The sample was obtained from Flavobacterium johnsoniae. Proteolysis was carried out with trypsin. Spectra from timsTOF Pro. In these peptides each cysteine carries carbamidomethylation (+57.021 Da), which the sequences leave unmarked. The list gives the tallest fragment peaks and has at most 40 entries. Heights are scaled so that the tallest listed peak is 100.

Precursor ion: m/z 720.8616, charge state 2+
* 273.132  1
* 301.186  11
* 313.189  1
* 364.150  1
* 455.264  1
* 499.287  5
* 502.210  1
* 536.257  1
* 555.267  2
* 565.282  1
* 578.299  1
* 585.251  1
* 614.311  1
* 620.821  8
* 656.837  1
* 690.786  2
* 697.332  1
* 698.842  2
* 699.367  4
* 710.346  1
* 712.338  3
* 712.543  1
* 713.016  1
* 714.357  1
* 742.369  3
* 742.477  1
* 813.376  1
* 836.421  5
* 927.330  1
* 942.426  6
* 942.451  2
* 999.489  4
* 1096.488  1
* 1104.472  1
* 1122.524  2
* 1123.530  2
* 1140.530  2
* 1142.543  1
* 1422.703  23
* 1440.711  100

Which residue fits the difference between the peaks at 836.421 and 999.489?
Peak-to-peak difference 163.068; matches tyrosine (Y), residue mass 163.063.

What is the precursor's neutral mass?
A neutral mass of 1439.709 Da follows from (m/z − 1.00728) × 2.

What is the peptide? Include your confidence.
EALQYHAEPTPGK
Match confidence: 0.99

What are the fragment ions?
301.186: y3
499.287: y5
699.367: y7
836.421: y8
999.489: y9
620.821: y11^2+
813.376: b7
942.426: b8
1140.530: b10
555.267: y10-H2O^2+
1122.524: b10-H2O
712.338: precursor-NH3^2+
1440.711: precursor
313.189: internal ALQ
1123.530: b10-H2O isotope

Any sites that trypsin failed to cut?
Zero.

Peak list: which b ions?
b7, b8 and b10.